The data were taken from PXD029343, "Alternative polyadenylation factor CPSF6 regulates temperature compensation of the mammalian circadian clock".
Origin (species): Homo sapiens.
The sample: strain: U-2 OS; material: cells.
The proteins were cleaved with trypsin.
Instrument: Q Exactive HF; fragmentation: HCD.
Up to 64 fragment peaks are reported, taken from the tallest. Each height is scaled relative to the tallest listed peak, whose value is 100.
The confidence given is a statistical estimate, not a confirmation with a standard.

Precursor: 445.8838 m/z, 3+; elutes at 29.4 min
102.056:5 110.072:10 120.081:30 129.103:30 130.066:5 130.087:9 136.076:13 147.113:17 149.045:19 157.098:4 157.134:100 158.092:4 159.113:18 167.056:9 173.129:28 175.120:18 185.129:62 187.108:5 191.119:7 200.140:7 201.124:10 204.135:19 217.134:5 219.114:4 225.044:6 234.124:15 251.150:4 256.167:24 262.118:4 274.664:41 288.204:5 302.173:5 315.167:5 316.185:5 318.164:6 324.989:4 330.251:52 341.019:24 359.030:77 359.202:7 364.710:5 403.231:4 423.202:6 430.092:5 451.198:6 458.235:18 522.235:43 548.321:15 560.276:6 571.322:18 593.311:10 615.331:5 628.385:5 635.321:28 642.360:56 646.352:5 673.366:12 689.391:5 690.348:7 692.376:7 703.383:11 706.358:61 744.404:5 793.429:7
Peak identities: y1 = 175.120, y3 = 423.202, b2 = 251.150, y1-NH3 = 158.092, y3-CH4SO = 359.202, Imm-E = 102.056, Imm-H = 110.072, Imm-Y = 136.076
First choice: IHGYVDEVM(+15.99)TR (confidence 90%)
Mods: oxidation on M9; Calculated mass: 1334.6289 Da; Intensity explained: 6%; Bond coverage: 3 of 10; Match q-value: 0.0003; Protein match: NAD-dependent protein deacylase sirtuin-6 (SIRT6, Q8N6T7); Precursor neutral mass: 1334.630 Da